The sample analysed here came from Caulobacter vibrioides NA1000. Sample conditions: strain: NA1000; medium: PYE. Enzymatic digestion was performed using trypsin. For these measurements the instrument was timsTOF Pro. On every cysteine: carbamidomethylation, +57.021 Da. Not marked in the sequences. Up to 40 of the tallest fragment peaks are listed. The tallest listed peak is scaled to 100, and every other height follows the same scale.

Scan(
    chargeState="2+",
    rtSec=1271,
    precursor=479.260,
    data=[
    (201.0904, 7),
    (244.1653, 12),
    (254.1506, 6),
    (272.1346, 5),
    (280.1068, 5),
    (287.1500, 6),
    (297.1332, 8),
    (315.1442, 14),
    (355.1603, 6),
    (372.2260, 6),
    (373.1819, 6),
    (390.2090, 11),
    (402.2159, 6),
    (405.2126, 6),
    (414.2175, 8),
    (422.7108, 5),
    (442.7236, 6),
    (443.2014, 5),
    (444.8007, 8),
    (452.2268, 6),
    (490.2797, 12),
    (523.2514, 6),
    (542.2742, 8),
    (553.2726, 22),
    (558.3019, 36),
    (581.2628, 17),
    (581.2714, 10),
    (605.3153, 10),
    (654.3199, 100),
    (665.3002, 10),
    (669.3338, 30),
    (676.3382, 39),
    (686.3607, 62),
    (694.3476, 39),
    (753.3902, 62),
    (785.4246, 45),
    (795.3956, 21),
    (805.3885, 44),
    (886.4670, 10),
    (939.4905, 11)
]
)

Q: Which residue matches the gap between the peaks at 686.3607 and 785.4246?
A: Difference 99.0639, in line with valine (V) (residue mass 99.0684).

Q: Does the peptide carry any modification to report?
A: No, there is none to report.

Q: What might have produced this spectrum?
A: ATVQWQPK (confidence 99%)

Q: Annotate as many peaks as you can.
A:
- y2, 244.1653
- b3-H2O, 254.1506
- y3, 372.2260
- int(QWQ), 443.2014
- int(VQWQ), 542.2742
- y4, 558.3019
- y5-NH3, 669.3338
- y5, 686.3607
- y6, 785.4246
- y7, 886.4670
Probably co-isolated: GFVTYTNR [z=2] - y3 390.2090, b4 405.2126, y4 553.2726, y5 654.3199, y6 753.3902